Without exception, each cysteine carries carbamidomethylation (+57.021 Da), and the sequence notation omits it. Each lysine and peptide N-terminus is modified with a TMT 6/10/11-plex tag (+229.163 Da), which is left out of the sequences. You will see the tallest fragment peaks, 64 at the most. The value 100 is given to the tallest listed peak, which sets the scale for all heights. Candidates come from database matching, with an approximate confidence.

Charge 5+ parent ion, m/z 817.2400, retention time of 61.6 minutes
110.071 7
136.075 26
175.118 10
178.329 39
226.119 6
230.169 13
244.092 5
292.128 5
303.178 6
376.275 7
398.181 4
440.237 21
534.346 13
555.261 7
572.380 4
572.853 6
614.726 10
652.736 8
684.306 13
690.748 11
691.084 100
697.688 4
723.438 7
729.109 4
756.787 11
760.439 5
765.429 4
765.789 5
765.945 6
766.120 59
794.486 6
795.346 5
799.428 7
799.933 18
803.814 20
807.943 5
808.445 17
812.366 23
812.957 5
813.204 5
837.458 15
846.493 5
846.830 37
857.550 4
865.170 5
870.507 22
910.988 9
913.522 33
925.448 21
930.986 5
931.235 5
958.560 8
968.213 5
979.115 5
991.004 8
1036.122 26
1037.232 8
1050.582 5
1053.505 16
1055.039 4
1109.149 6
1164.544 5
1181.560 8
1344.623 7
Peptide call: VTEKEVVKLQNDPQLEAEYQQLQEDHQR
Assignment confidence: 0.99
PTMs: only the fixed ones
Theoretical neutral mass: 4081.1689 Da
Mass error: -1.3 ppm
Bonds covered: 21 of 27
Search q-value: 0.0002
Protein: Periplakin (PPL, O60437)
Residues: 1052-1079
Neutral mass: 4081.164 Da
Peak labels: 110.07 (imm. H) | 136.08 (imm. Y) | 175.12 (y1) | 226.12 (PQ internal) | 230.17 (tag ion) | 292.13 (YQ internal) | 303.18 (y2) | 440.24 (y3) | 534.35 (b8^3+) | 555.26 (y4) | 572.85 (b6^2+) | 614.73 (b10^3+) | 652.74 (b11^3+) | 684.31 (y5) | 691.08 (b12^3+) | 723.44 (b13^3+) | 766.12 (b14^3+) | 795.35 (y6-17) | 803.81 (b15^3+) | 812.37 (y6) | 846.83 (b16^3+) | 857.55 (b9^2+) | 870.51 (b17^3+) | 913.52 (b18^3+) | 925.45 (y7) | 1036.12 (b12^2+) | 1053.51 (y8) | 1164.54 (y9-17) | 1181.56 (y9) | 1344.62 (y10)

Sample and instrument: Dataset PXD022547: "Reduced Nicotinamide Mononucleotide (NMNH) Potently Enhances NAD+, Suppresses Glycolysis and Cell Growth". Organism of origin: Homo sapiens. Digestion was done with trypsin. Run on Orbitrap Fusion Lumos, fragmented with HCD.